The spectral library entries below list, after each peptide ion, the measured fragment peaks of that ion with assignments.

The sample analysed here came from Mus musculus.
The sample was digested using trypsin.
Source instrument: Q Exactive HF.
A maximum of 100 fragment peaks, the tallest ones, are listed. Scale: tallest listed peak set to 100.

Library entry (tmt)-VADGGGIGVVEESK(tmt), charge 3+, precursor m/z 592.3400
1) 101.072   2
2) 102.056   7 imm(E)
3) 110.072   12
4) 112.088   3
5) 115.087   1
6) 116.071   3
7) 120.081   7
8) 136.076   6
9) 143.118   2 int(GI-CO)
10) 157.098   2 int(GV)
11) 158.093   5
12) 171.077   1
13) 171.113   1 int(GI)
14) 171.150   4
15) 173.150   4
16) 175.119   13
17) 176.160   4
18) 183.113   2
19) 186.153   2
20) 188.160   4
21) 193.097   2
22) 195.077   1
23) 201.124   8 int(VE-CO)
24) 213.088   3
25) 229.118   9 int(VE)
26) 229.167   1
27) 230.171   55 tag ion
28) 231.098   2 int(EE-CO)
29) 232.065   1
30) 232.158   2 y2(2+)
31) 241.082   4 int(EE-H2O)
32) 248.181   1
33) 255.146   1
34) 256.166   1 int(GVV)
35) 259.093   1 int(EE)
36) 272.173   1
37) 273.213   1
38) 285.010   2
39) 286.666   2
40) 301.208   5
41) 301.244   9 a1
42) 302.587   3
43) 315.177   6
44) 317.149   2
45) 329.239   17 b1
46) 343.687   2
47) 356.193   2
48) 375.273   2
49) 376.276   33 y1
50) 400.230   1
51) 400.276   7 b2
52) 414.292   2
53) 417.303   1
54) 428.308   3
55) 433.297   7
56) 445.299   2 y2-H2O
57) 455.272   3
58) 463.309   45 y2
59) 496.270   1
60) 515.304   23 b3
61) 572.325   6 b4
62) 574.342   8 y3-H2O
63) 601.351   1 a5
64) 629.346   13 b5
65) 658.370   7 a6
66) 668.358   5 b6-H2O
67) 685.368   7
68) 686.369   100 b6
69) 687.310   1
70) 690.401   1
71) 703.387   9 y4-H2O
72) 721.394   29 y4
73) 771.457   13 a7
74) 799.454   19 b7
75) 805.432   2
76) 812.483   4
77) 820.463   15 y5
78) 828.474   2 a8
79) 855.467   4
80) 856.474   73 b8
81) 927.549   6 a9
82) 955.544   10 b9
Confidence in the match: 0.99

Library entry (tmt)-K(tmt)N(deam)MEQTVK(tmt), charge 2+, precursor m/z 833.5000
1) 100.097   1
2) 100.104   2
3) 155.126   4
4) 156.123   4
5) 157.133   2
6) 158.130   2
7) 158.136   6
8) 159.133   3
9) 171.077   2
10) 173.150   7
11) 175.119   2
12) 175.157   4
13) 176.160   8
14) 186.153   5
15) 188.160   6
16) 229.167   3
17) 230.170   97 tag ion
18) 247.197   3
19) 248.181   3
20) 273.213   2
21) 303.223   2
22) 313.244   4
23) 331.254   2
24) 351.731   7
25) 359.249   2 y1-NH3
26) 375.272   2
27) 376.276   52 y1
28) 412.276   2
29) 415.287   1
30) 430.303   3
31) 432.313   2
32) 433.311   2
33) 472.187   2
34) 473.293   2
35) 475.345   15 y2
36) 490.198   1 int(MEQT)
37) 531.805   2
38) 544.330   4
39) 545.330   8
40) 545.803   3 b5(2+)
41) 547.340   5
42) 548.338   5
43) 558.382   1 y3-H2O
44) 559.434   16 a1
45) 574.316   1
46) 576.393   12 y3
47) 582.330   2
48) 586.425   3
49) 587.322   2 b6-H2O(2+)
50) 587.429   38 b1
51) 596.327   3 b6(2+)
52) 604.456   5
53) 605.440   23
54) 630.472   7
55) 686.445   2 y4-H2O
56) 687.427   3 y4-NH3
57) 701.454   6
58) 702.456   100 b2
59) 704.453   11 y4
60) 746.424   1
61) 754.434   1
62) 754.933   2
63) 755.431   3
64) 756.438   3
65) 805.504   1 a3
66) 807.414   2
67) 811.483   3
68) 815.494   2 b3-H2O
69) 824.493   3 prec-H2O(2+)
70) 824.989   4 prec-NH3(2+)
71) 920.513   1
72) 922.438   2
73) 934.552   3
74) 946.525   2 y6-H2O
75) 947.516   2 y6-NH3
76) 962.542   7 b4
77) 964.535   47 y6
78) 990.511   2
79) 1033.557   3
80) 1034.524   2
81) 1061.552   2 y7-H2O
82) 1062.545   2 y7-NH3
83) 1079.563   20 y7
84) 1090.598   6 b5
85) 1133.588   2
86) 1147.625   2
87) 1163.656   2 a6
88) 1173.636   3 b6-H2O
89) 1191.647   5 b6
90) 1262.716   3 a7
91) 1290.715   4 b7
92) 1308.721   2
93) 1351.734   3
94) 1436.820   4
95) 1464.849   1
96) 1490.843   5
97) 1493.850   4
98) 1507.857   7
99) 1508.859   20
100) 1511.869   15
Confidence in the match: 0.99

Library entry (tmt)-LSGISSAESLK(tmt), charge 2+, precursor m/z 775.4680
1) 101.072   2
2) 102.056   4 imm(E)
3) 110.072   17
4) 112.087   2
5) 114.056   2
6) 115.087   2
7) 120.081   10
8) 136.076   4
9) 141.102   3
10) 155.082   2
11) 155.127   2
12) 156.123   2
13) 158.093   2
14) 167.093   2
15) 169.097   2
16) 171.077   4
17) 173.150   7
18) 175.119   8
19) 175.157   2
20) 176.160   4
21) 183.149   2
22) 185.092   2
23) 186.088   2
24) 186.153   10
25) 188.160   5
26) 197.129   2
27) 204.134   2
28) 212.103   2
29) 222.157   2
30) 229.167   3
31) 230.171   100 tag ion
32) 243.098   3
33) 244.166   2
34) 248.181   7
35) 273.213   3
36) 287.192   2
37) 301.188   4
38) 301.244   2
39) 313.245   2
40) 315.260   12 a1
41) 329.239   2
42) 343.255   13 b1
43) 345.197   4
44) 349.244   2
45) 359.214   3
46) 376.276   31 y1
47) 386.260   3
48) 400.277   2
49) 402.292   3 a2
50) 415.251   2
51) 418.252   2
52) 423.236   2
53) 430.287   8 b2
54) 431.248   2
55) 446.245   3
56) 447.313   2
57) 459.315   2 a3
58) 472.261   2
59) 473.329   7
60) 475.344   3
61) 487.309   15 b3
62) 489.360   5 y2
63) 505.319   2
64) 524.788   2
65) 525.287   2
66) 531.336   2
67) 543.310   4
68) 544.323   2
69) 559.330   4
70) 572.400   8 a4
71) 576.393   10 y3
72) 600.394   8 b4
73) 614.384   2
74) 615.386   2
75) 642.379   3
76) 643.389   5
77) 658.403   4
78) 687.425   6 b5
79) 705.435   5 y4
80) 744.450   2
81) 746.462   2
82) 756.450   2 b6-H2O
83) 757.464   3
84) 772.418   3
85) 830.442   2
86) 831.444   3
87) 832.444   4
88) 845.495   4 b7
89) 863.506   4 y6
90) 950.534   5 y7
91) 951.536   5 y7 isotope
92) 974.541   5 b8
93) 979.519   2
94) 1000.533   2
95) 1033.574   2 a9
96) 1061.573   4 b9
97) 1120.647   2 y9
98) 1207.673   4 y10
99) 1394.820   2
100) 1395.811   8
Confidence in the match: 0.99

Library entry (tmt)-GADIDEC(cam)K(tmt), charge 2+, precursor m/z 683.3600
1) 100.098   2
2) 100.104   2
3) 101.072   5
4) 102.056   2 imm(E)
5) 110.072   8
6) 136.076   3
7) 156.123   3
8) 158.093   2
9) 158.136   2
10) 159.077   2
11) 173.150   6
12) 175.119   5
13) 175.157   3
14) 176.160   6
15) 186.153   6
16) 187.071   2
17) 188.160   9
18) 216.098   2
19) 219.147   2
20) 229.167   2
21) 230.171   100 tag ion
22) 244.092   2
23) 248.180   2
24) 259.197   4 a1
25) 262.661   2
26) 273.213   4
27) 276.659   4
28) 287.192   11 b1
29) 301.208   4
30) 312.175   2
31) 313.243   2
32) 330.234   10 a2
33) 331.218   4
34) 358.229   9 b2
35) 359.213   6
36) 375.253   2
37) 376.239   2
38) 376.276   25 y1
39) 384.152   2
40) 401.271   5
41) 402.255   3
42) 412.215   3
43) 415.248   2
44) 416.232   2
45) 430.250   7
46) 431.254   12
47) 432.256   15
48) 442.250   1
49) 447.312   2
50) 460.261   5
51) 472.251   2
52) 473.257   57 b3
53) 473.314   1
54) 477.325   3
55) 505.319   4
56) 531.330   2
57) 534.341   2
58) 536.307   15 y2
59) 548.363   3
60) 550.324   2
61) 551.330   9
62) 558.342   2 a4
63) 559.331   3
64) 572.382   3
65) 579.325   10
66) 586.341   5 b4
67) 603.364   2
68) 621.371   2
69) 622.364   2
70) 629.378   2
71) 632.305   2
72) 647.340   4 y3-H2O
73) 650.355   2
74) 665.350   19 y3
75) 674.355   9 prec-H2O(2+)
76) 675.349   3
77) 691.420   8
78) 701.368   34 b5
79) 780.378   10 y4
80) 781.371   2
81) 802.414   5 a6
82) 806.448   3
83) 830.412   8 b6
84) 893.461   11 y5
85) 894.452   2
86) 962.446   4 a7
87) 990.440   5 b7
88) 1008.455   8
89) 1079.515   1
90) 1136.549   5
91) 1137.522   2
92) 1190.558   4
93) 1191.544   2
94) 1192.573   2
95) 1193.570   3
96) 1207.585   7
97) 1208.582   18
98) 1210.592   12
99) 1211.590   12
100) 1212.570   2
Confidence in the match: 0.99